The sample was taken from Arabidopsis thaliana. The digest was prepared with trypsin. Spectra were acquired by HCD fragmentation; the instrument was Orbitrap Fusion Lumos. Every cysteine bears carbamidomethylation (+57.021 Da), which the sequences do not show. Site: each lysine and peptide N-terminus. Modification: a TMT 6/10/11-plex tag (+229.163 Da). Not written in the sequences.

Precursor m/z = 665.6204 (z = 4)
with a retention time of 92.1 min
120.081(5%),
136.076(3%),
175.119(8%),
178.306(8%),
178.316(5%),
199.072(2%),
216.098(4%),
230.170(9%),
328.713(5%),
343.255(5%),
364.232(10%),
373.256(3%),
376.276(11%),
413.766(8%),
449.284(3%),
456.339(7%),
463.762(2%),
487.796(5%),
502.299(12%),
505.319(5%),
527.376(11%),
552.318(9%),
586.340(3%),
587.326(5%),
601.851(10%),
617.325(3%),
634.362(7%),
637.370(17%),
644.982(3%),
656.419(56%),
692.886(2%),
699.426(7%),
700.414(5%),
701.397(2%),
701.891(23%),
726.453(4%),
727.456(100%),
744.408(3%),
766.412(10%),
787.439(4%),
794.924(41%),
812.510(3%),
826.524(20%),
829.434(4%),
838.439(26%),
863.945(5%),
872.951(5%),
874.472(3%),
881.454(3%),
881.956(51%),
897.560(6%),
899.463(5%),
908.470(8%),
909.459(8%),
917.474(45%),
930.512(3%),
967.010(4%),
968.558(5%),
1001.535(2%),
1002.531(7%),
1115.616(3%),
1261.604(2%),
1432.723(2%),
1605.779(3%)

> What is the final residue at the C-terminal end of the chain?
Arginine, symbol R.

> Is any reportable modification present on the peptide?
No, nothing to report.

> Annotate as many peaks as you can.
175.119 is y1 +R, 373.256 is y3 +VV, 502.299 is y4 +E, 617.325 is y5 +D, 487.796 is y6²⁺ +K, 552.318 is y7²⁺ +E, 601.851 is y8²⁺ +V, 637.370 is y9²⁺ +A, 701.891 is y10²⁺ +E, 766.412 is y11²⁺ +E, 794.924 is y12²⁺ +G, 838.439 is y13²⁺ +S, 881.956 is y14²⁺ +S, 917.474 is y15²⁺ +A, 967.010 is y16²⁺ +V, 1002.531 is y17²⁺ +A, 343.255 is b1 +I, 456.339 is b2 +L, 527.376 is b3 +A, 656.419 is b4 +E, 727.456 is b5 +A, 826.524 is b6 +V, 897.560 is b7 +A, 692.886 is y10-H2O²⁺, 829.434 is y13-H2O²⁺, 872.951 is y14-H2O²⁺, 908.470 is y15-H2O²⁺, 230.170 is whole tag

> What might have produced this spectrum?
- ILAEAVASSGEEAVEKDEVVR: 0.99

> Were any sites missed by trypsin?
1; cleavage was missed after K16.

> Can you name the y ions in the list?
y1, y3, y4, y5, y6, y7, y8, y9, y10, y11, y12, y13, y14, y15, y16 and y17.